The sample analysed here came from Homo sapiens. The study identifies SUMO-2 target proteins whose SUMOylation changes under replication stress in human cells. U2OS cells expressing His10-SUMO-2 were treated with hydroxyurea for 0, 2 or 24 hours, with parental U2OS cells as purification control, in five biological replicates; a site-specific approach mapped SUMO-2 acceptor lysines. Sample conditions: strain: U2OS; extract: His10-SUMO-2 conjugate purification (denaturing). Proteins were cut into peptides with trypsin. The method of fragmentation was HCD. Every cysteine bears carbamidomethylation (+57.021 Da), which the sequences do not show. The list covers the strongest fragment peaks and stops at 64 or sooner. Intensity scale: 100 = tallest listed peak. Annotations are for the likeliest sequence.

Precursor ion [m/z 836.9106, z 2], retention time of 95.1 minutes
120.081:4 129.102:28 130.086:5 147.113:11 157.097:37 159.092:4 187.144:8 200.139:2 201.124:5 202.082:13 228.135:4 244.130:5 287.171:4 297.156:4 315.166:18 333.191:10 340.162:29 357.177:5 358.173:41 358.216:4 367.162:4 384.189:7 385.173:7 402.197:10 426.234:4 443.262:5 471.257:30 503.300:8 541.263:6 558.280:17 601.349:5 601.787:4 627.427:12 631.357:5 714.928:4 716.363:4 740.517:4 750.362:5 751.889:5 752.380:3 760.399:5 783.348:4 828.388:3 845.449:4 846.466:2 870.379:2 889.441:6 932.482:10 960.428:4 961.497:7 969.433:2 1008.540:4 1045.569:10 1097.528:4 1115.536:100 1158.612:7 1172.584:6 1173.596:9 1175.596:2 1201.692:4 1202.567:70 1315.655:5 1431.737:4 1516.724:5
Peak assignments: 1115.536 (y9), 1202.567 (y10), 358.173 (b3), 157.097 (b1), 471.257 (b4), 340.162 (b3-H2O), 129.102 (a1), 315.166 (internal SNL), 202.082 (internal SN), 147.113 (y1), 333.191 (y2), 402.197 (internal SNLS), 503.300 (y4), 541.263 (b5-NH3), 889.441 (y7), 1315.655 (y11), 631.357 (y5), 1516.724 (y13), 443.262 (a4), 201.124 (internal LS), 760.399 (y6), 130.086 (y1-NH3), 244.130 (b2), 750.362 (y13-NH3++), 228.135 (internal NL), 1097.528 (y9-H2O), 601.787 (y10++), 159.092 (Imm-W), 297.156 (internal SNL-H2O), 200.139 (internal NL-CO)
Sequence: (+43.01)-ISNLSPEEEQGLWK (0.99)
Modified residues: carbamylation on the N-terminus; Elemental formula: C73H113N19O26; Theoretical neutral mass: 1671.8104 Da; Taxon: Homo sapiens; Observed mass: 1671.807 Da; Order not fixed by the main ion series: P6-E7, G11-L12